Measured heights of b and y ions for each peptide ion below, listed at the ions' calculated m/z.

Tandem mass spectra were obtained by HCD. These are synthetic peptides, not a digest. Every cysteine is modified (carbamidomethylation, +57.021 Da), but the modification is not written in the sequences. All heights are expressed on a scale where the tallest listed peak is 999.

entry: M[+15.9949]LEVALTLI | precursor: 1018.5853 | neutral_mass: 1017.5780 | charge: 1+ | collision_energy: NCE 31
Peak,Ion m/z,Height,ion
1,261.1267,822,b2
2,390.1693,999,b3
3,489.2378,450,b4
4,560.2748,519,b5
5,673.3589,166,b6
6,774.4066,177,b7
//

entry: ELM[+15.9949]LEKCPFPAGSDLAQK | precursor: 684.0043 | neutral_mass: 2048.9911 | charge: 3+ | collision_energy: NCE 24
Peak,Ion m/z,Height,ion
1,147.1128,44,y1
2,243.1339,70,b2
3,390.1693,75,b3
4,443.7351,642,y9++
5,459.2926,38,y4
6,460.7144,27,b7++
7,503.2534,34,b4
8,509.2408,55,b8++
9,582.7750,67,b9++
10,631.3014,39,b10++
11,632.2960,56,b5
12,661.3515,35,y6
13,666.8199,30,b11++
14,709.8585,62,y13++
15,718.3730,199,y7
16,774.3798,111,y14++
17,789.4101,160,y8
18,830.9218,106,y15++
19,886.4629,999,y9
20,904.4395,185,y16++
21,920.4216,100,b7
22,1130.5841,42,y11
23,1164.5427,90,b9
//

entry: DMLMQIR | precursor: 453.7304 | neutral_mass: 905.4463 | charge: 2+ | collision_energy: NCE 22
Peak,Ion m/z,Height,ion
1,175.1190,48,y1
2,247.0747,504,b2
3,274.1547,11,y4++
4,288.2030,58,y2
5,330.6967,151,y5++
6,360.1588,180,b3
7,396.2169,25,y6++
8,416.2616,240,y3
9,491.1992,20,b4
10,547.3021,772,y4
11,619.2578,8,b5
12,660.3862,999,y5
13,732.3419,4,b6
//

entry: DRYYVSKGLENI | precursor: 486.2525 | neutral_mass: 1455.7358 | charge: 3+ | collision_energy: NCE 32
Peak,Ion m/z,Height,ion
1,132.1019,435,y1
2,246.1448,75,y2
3,272.1353,135,b2
4,299.6346,14,b4++
5,337.1976,10,y6++
6,375.1874,10,y3
7,392.6848,12,b6++
8,435.1987,366,b3
9,456.7323,20,b7++
10,485.2431,125,b8++
11,541.7851,142,b9++
12,593.3112,29,y10++
13,598.2620,999,b4
14,606.3064,178,b10++
15,663.3279,373,b11++
16,673.3879,18,y6
17,697.3304,425,b5
18,760.4199,43,y7
19,784.3624,205,b6
20,912.4574,64,b7
21,969.4789,26,b8
//

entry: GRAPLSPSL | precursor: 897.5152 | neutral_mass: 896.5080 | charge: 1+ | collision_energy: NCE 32
Peak,Ion m/z,Height,ion
1,214.1299,550,b2
2,219.1339,160,y2
3,285.1670,851,b3
4,316.1867,999,y3
5,403.2187,688,y4
6,495.3038,248,b5
7,582.3358,425,b6
8,613.3555,813,y6
9,684.3926,435,y7
10,766.4206,331,b8
11,840.4938,87,y8
//

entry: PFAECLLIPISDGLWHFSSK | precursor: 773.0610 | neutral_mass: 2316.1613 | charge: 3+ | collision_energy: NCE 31
Peak,Ion m/z,Height,ion
1,147.1128,40,y1
2,234.1448,45,y2
3,245.1284,195,b2
4,316.1656,130,b3
5,321.1768,95,y3
6,396.1954,33,y6++
7,445.2082,268,b4
8,468.2453,105,y4
9,481.2481,110,y8++
10,538.7616,35,y9++
11,582.2776,99,y10++
12,605.2388,129,b5
13,605.3042,144,y5
14,638.8196,31,y11++
15,687.3461,999,y12++
16,718.3229,516,b6
17,743.8881,114,y13++
18,791.3835,186,y6
19,831.4069,769,b7
20,904.4676,41,y7
21,944.4910,320,b8
22,961.4890,141,y8
23,1037.0273,25,y18++
24,1076.5160,94,y9
25,1163.5480,431,y10
26,1276.6321,77,y11
27,1356.6868,46,b12
28,1373.6848,803,y12
29,1486.7689,47,y13
//